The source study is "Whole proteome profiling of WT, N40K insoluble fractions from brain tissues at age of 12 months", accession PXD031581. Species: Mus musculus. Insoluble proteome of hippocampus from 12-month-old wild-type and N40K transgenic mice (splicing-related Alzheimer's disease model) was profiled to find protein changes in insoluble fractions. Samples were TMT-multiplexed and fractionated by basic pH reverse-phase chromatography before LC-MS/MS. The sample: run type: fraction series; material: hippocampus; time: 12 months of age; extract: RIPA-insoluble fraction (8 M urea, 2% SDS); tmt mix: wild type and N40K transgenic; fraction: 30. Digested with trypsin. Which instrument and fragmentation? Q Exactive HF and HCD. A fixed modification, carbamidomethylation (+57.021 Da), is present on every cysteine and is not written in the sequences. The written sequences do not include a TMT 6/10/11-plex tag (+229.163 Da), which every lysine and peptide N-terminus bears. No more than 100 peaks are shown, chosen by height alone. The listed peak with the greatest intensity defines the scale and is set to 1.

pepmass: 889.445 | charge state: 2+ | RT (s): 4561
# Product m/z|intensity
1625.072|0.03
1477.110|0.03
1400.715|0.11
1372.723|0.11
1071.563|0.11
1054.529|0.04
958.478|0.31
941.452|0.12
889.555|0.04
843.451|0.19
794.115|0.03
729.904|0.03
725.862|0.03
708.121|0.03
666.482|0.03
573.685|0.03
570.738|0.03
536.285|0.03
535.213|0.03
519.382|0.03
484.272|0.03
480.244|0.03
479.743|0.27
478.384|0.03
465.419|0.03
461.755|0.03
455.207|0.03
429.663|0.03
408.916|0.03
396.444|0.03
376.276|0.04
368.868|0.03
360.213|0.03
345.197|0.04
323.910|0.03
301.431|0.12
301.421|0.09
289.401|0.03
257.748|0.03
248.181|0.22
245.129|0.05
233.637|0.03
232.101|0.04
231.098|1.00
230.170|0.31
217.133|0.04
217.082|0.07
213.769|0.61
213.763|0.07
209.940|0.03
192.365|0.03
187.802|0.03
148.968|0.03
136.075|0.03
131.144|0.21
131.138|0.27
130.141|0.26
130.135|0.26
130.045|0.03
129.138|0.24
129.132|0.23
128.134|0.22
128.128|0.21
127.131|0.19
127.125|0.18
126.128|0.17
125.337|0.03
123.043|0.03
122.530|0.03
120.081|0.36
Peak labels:
| m/z | ion |
|---|---|
| 120.08 | immonium F |
| 126.13 | reporter ion |
| 127.13 | reporter ion |
| 127.13 | reporter ion |
| 128.13 | reporter ion |
| 128.13 | reporter ion |
| 129.13 | reporter ion |
| 129.14 | reporter ion |
| 130.14 | reporter ion |
| 130.14 | reporter ion |
| 131.14 | reporter ion |
| 131.14 | reporter ion |
| 217.08 | SE internal |
| 217.13 | FP-CO internal |
| 230.17 | intact tag |
| 231.10 | y2 |
| 232.10 | y2 M+1 |
| 245.13 | FP internal |
| 345.20 | b1 |
| 479.74 | b6++ |
| 480.24 | b6++ M+1 |
| 484.27 | b2-NH3 |
| 536.29 | b7++ |
| 843.45 | b5 |
| 941.45 | b6-NH3 |
| 958.48 | b6 |
| 1054.53 | b7-NH3 |
| 1071.56 | b7 |
| 1372.72 | a10 |
| 1400.72 | b10 |
What it could be:
#1 DRINDDLISEFPD - secure, 99%
Modified residues: only the fixed ones | Elemental formula: C74[13C]4H121N18[15N]O28 | Theoretical neutral mass: 1776.8733 Da | Matched intensity: 72% | Cleavages seen: 6 of 12 | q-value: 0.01 | Precursor neutral mass: 1776.875 Da